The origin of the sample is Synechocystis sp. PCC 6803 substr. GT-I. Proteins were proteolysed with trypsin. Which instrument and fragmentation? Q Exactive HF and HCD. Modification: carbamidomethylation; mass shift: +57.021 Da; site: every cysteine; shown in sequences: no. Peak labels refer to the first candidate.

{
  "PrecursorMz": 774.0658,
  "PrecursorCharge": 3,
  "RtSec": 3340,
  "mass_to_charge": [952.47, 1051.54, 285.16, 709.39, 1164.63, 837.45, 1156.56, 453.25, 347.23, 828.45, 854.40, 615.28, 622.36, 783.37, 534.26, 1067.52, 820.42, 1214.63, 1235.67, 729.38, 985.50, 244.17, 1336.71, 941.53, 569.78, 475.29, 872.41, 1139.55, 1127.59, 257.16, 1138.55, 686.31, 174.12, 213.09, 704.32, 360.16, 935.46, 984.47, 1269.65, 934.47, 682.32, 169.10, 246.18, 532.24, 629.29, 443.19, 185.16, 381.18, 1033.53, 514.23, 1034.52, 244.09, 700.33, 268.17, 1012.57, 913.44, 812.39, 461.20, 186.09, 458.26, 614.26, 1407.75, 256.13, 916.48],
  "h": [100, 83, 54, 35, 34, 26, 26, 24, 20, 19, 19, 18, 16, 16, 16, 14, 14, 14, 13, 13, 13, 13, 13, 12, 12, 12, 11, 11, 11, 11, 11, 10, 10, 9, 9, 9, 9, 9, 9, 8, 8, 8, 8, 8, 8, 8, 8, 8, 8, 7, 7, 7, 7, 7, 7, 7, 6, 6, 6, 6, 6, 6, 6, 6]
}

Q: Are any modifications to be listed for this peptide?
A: No modification to report.

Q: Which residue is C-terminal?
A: Lysine, symbol K.

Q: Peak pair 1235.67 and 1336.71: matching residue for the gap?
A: The difference is 101.04, which corresponds to threonine (T), residue mass 101.05.

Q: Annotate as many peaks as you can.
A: 246.18 is y2; 347.23 is y3; 475.29 is y4; 622.36 is y5; 709.39 is y6; 837.45 is y7; 952.47 is y8; 1051.54 is y9; 1164.63 is y10; 1235.67 is y11; 1336.71 is y12; 1407.75 is y13; 934.47 is y17^2; 285.16 is b3; 453.25 is b5; 812.39 is b8; 913.44 is b9; 984.47 is b10; 1156.56 is b12; 1269.65 is b13; 458.26 is y4-17; 820.42 is y7-17; 935.46 is y8-17; 1033.53 is y9-18; 1034.52 is y9-17; 1067.52 is b11-18; 1138.55 is b12-18; 257.16 is a3; 169.10 is internal PA; 186.09 is internal GQ; 213.09 is internal PD; 244.09 is internal DQ; 360.16 is internal PDF; 381.18 is internal PAPD; 461.20 is internal PDFT; 532.24 is internal PDFTA; 629.29 is internal PAPDFT; 1139.55 is b12-18 13C

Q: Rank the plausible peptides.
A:
- VGQPAPDFTATAIVDQSFQTVK: 0.99

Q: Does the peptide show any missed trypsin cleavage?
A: No, none.

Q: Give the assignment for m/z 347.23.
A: At m/z 347.23 the ion is y3, which denotes the last 3 residues (TVK), charge 1+.

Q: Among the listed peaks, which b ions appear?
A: b3, b5, b8, b9, b10, b12 and b13.

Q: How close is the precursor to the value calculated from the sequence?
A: Using the theoretical m/z of 774.0655, one obtains an error of +0.4 ppm.